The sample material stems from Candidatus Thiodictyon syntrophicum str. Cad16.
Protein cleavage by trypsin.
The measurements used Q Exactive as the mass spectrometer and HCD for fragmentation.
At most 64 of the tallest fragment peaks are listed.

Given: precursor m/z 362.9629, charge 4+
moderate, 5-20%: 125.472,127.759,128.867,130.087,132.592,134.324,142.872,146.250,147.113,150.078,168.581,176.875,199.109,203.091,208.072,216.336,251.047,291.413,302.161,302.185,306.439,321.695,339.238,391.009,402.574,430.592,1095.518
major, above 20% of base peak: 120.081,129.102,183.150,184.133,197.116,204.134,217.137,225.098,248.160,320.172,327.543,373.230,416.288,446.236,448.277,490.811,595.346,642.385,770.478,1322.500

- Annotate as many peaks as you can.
  129.102: y1-H2O; 130.087: y1-NH3; 147.113: y1; 204.134: y2; 217.137: a2; 321.695: y6^2; 327.543: y9^3; 339.238: int. PLK; 373.230: y10^3; 416.288: y4; 490.811: y9^2; 642.385: y6; 770.478: y7

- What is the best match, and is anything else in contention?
  MLSHPLKPELVGK (0.99)

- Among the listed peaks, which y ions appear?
  y1, y2, y4, y6, y7, y9 and y10.

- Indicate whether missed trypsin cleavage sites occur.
  No missed sites.